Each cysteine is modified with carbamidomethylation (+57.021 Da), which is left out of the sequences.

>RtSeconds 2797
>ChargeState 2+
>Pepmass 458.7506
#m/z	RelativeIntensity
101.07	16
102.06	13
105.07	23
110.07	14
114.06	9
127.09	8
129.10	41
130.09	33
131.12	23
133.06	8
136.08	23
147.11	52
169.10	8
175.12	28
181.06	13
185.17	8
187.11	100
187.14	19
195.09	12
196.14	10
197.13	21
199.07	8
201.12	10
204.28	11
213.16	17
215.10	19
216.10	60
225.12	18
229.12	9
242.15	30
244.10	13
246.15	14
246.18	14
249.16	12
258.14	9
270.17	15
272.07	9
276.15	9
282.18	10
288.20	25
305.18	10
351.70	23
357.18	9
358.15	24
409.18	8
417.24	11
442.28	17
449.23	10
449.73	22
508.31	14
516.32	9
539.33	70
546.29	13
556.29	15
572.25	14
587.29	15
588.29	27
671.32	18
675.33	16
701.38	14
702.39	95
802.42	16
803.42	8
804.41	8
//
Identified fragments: 187.11 (a2), 702.39 (y6), 147.11 (y1), 129.10 (y1-H2O), 130.09 (y1-NH3), 358.15 (internal GHY), 351.70 (y6++), 136.08 (imm Y), 215.10 (b2), 671.32 (b6), 508.31 (y4), 110.07 (imm H), 246.18 (y2), 572.25 (b5), 246.15 (y4-NH3++), 409.18 (b4)
Interpretation: DVGHYVVK 0.98
Monoisotopic mass: 915.4814 Da
Mass error: +5.7 ppm
Explained intensity: 40%
Cleavages seen: 5 of 7
From protein: Titin (TTN, Q8WZ42)
Residues: 23141-23148
Species: Homo sapiens
Neutral mass: 915.487 Da
Cleavage: one end was not made by the enzyme

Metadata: The origin of the sample is Homo sapiens. Experimental condition: run type: pooled QC; method: Q Exactive HF-X, label-free data-dependent acquisition, unfractionated. The peptides come from proteins digested with trypsin. The fragments were produced by HCD.